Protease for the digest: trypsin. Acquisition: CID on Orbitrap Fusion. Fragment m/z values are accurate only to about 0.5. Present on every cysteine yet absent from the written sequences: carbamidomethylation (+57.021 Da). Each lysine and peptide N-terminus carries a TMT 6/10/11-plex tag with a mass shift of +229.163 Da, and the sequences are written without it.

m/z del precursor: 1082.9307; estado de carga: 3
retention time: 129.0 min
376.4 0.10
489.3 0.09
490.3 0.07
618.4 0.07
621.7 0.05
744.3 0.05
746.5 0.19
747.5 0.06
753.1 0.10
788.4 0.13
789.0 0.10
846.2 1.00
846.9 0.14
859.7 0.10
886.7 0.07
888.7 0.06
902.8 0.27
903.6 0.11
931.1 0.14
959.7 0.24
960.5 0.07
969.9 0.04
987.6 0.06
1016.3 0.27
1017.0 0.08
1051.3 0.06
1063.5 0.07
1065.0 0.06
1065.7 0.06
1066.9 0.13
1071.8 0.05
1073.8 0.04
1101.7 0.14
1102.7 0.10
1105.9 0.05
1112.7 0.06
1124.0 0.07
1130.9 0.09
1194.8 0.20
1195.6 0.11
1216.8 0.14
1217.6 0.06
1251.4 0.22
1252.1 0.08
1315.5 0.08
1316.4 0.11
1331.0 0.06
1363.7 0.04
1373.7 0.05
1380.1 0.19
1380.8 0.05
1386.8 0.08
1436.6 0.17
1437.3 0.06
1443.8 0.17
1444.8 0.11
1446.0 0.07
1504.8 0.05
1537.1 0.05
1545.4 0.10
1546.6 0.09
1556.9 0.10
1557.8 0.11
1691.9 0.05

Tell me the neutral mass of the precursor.
In daltons, 3245.770, from (m/z − 1.00728) × 3.

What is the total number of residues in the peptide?
23 residues in total.

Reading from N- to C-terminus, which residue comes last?
It is lysine (K).

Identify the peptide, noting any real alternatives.
VEKAPQETYADIGGLDNQIQEIK - firm, 99%

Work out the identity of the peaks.
y1: 376.4
y2: 489.3
y3: 618.4
y4: 746.5
y5: 859.7
y6: 987.6
y7: 1101.7
y10: 1386.8
y11: 1443.8
y12: 1556.9
b4: 886.7
b9: 1504.8
b9 2+: 753.1
b10 2+: 788.4
b11 2+: 846.2
b12 2+: 902.8
b13 2+: 931.1
b14 2+: 959.7
b15 2+: 1016.3
b16 2+: 1073.8
b17 2+: 1130.9
b18 2+: 1194.8
b19 2+: 1251.4
b21 2+: 1380.1
b22 2+: 1436.6
b10-H2O: 1557.8
y20 2+ or y8: 1216.8
y4 13C: 747.5
y7 13C: 1102.7
y11 13C: 1444.8

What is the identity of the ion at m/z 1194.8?
m/z 1194.8 = b18 2+; the first 18 residues (VEKAPQETYADIGGLDNQ), charge 2+.

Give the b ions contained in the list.
b4, b9, b10, b11, b12, b13, b14, b15, b16, b17, b18, b19, b21 and b22.

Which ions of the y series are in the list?
y1, y2, y3, y4, y5, y6, y7, y10, y11 and y12.

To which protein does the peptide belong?
26S proteasome regulatory subunit 4 (PSMC1, P62191), residues 176 to 198.